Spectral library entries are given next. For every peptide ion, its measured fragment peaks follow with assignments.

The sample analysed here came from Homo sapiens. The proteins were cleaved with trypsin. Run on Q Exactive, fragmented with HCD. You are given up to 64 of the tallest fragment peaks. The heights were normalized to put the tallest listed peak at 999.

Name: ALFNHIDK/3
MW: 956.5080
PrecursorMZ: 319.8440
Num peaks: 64
102.055 23
103.055 49
104.053 27
110.072 321 imm. H
116.053 32
120.081 999 imm. F
127.123 61
129.103 208 y1-H2O
130.087 220 y1-NH3
134.081 92
136.076 34
146.118 75
147.113 199 y1
155.118 118
156.077 93
157.134 583 a2
165.103 33
175.120 40
177.102 36
178.061 23
179.048 23
183.113 24
185.129 63 b2
195.088 79
217.097 90
223.155 105 internal HI-CO
226.118 28
233.165 68
235.083 100
235.119 29
245.092 57
251.151 136 internal HI
252.109 164 internal NH
253.132 45
256.645 40 y4²⁺
262.141 115 y2
263.140 131
272.171 37
296.641 27
305.153 30 y5-NH3²⁺
313.667 62 y5²⁺
346.224 31
348.165 41
364.235 30
365.193 75 internal NHI
366.173 38
369.682 26
375.225 81 y3
378.688 46 y6-NH3²⁺
379.189 54
381.168 31
382.151 75
384.187 23
387.201 77 y6²⁺
399.179 132 internal FNH
463.194 29
467.245 23
480.222 35 internal NHID
512.282 103 y4
609.300 45 y5-NH3
610.267 33
626.326 83 y5
627.313 32
773.395 26 y6
Match confidence: very high

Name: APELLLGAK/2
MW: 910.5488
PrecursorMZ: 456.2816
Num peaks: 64
101.071 122
102.055 100 imm. E
110.071 115
115.087 188
120.081 609
129.066 87
129.102 513 y1-H2O
130.050 84
130.065 112
130.086 237 y1-NH3
136.075 241
141.102 411 a2
143.081 120
143.118 223
147.075 91
147.112 401 y1
155.081 77
157.133 260
169.097 213 b2
171.113 221
173.128 211
175.120 209
183.112 103
183.148 92
185.128 94
185.165 272
197.127 108
199.107 200
199.180 225
200.139 115 y2-H2O
201.123 771 y2-NH3
211.144 85
213.159 180
215.138 94
218.150 78 y2
219.149 99
225.122 87
227.101 201
227.175 80
228.134 117
229.118 441
233.130 73
242.149 104 internal LGA
243.132 94
244.165 382
275.171 201 y3
294.179 96
331.198 154
342.201 127
388.256 165 y4
420.762 999 y8²⁺
475.265 149
501.336 128 y5
588.343 160
614.423 261 y6
682.355 95
687.380 74
701.431 349
727.376 84
740.378 75
743.465 388 y7
796.394 123
797.402 286
840.517 71 y8
Match confidence: very high